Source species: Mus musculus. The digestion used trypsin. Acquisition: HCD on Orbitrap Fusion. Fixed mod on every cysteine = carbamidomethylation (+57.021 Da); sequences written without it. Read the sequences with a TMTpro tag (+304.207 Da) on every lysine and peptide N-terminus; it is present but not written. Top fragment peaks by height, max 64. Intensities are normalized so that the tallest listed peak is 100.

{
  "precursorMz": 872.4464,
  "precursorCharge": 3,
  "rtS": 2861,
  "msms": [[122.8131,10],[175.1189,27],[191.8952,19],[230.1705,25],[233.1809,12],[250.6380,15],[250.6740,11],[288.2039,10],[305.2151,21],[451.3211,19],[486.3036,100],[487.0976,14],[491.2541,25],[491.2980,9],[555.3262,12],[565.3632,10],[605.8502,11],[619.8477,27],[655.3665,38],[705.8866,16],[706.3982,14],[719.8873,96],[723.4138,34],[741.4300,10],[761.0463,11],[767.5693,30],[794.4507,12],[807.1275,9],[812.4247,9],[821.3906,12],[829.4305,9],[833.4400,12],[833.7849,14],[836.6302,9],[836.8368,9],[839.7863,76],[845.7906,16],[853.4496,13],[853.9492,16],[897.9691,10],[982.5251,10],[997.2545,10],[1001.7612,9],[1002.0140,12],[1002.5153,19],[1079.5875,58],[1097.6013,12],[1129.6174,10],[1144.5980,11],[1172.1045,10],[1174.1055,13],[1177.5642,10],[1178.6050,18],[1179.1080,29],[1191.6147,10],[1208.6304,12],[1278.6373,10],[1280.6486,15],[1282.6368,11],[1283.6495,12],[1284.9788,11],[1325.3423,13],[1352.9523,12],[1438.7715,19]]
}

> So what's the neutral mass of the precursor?
(m/z − 1.00728) × 3 = 2614.317 Da.

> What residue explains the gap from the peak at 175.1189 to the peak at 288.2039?
A gap of 113.0850 fits leucine or isoleucine (L/I), residue mass 113.0841.

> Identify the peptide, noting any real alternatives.
KENEEAEPSTAPGT[Phospho]PTLR
Certainty: very high

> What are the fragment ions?
ion	m/z
y4	486.3036
b7^2	719.8873
p-H3PO4^3	839.7863
y11-H3PO4	1079.5875
b6^2	655.3665
y7-H3PO4	723.4138
y1	175.1189
b5^2	619.8477
tag ion	305.2151
b7	1438.7715
b10-H2O^2 isotope	853.9492
b10-H2O^2	853.4496
y12-H3PO4	1208.6304
y7	821.3906
y8-H3PO4	794.4507
b4^2	555.3262
b11^2	897.9691
y2	288.2039
y10-H3PO4	982.5251
y11	1177.5642

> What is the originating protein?
ATP-binding cassette sub-family C member 4 (Abcc4, E9Q236), residues 633 to 650.

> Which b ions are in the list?
b4, b5, b6, b7 and b11.

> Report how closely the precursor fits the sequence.
Calculation gives m/z 872.4452, hence an error of +1.4 ppm.

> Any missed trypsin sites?
1 altogether: after K1.